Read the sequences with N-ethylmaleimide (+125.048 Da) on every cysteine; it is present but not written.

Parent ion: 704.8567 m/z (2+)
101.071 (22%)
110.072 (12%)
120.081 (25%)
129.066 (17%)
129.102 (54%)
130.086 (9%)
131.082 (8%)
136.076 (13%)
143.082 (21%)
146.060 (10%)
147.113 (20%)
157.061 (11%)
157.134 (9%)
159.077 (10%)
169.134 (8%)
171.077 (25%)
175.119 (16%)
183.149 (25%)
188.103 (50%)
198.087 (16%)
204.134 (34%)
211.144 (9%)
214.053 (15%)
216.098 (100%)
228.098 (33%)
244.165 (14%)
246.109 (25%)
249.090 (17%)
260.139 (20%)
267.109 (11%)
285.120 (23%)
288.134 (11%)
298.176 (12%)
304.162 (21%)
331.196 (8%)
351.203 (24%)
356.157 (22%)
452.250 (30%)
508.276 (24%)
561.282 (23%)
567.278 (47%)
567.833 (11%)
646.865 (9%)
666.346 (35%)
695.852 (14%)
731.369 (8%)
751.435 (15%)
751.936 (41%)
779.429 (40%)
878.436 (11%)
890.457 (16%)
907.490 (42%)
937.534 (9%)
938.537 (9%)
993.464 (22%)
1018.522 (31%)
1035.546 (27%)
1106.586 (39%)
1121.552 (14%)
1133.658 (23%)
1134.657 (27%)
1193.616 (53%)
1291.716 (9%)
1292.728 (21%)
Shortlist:
  NTSAQQLVDTFGK (very high, 99%)
Formula: C60H97N17O22
Error: -0.4 ppm
Protein's organism: Drosophila melanogaster
Observed mass: 1407.699 Da
Order not shown by the fragments: N1-T2
Marked peaks: 147.113 y(1), 204.134 y(2), 351.203 y(3), 452.250 y(4), 567.278 y(5), 666.346 y(6), 779.429 y(7), 907.490 y(8), 1035.546 y(9), 1106.586 y(10), 1193.616 y(11), 216.098 b(2), 129.102 y(1)-H2O, 130.086 y(1)-NH3, 890.457 y(8)-NH3, 1018.522 y(9)-NH3, 198.087 b(2)-H2O, 285.120 b(3)-H2O, 356.157 b(4)-H2O, 188.103 a(2), 695.852 precursor-H2O++, 131.082 internal SA-CO, 159.077 internal SA, 101.071 imm. Q, 120.081 imm. F

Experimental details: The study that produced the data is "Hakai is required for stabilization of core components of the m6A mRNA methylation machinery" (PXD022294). Sample from Drosophila melanogaster. Proteins were cut into peptides with trypsin. Instrument and fragmentation method: Q Exactive Plus, HCD.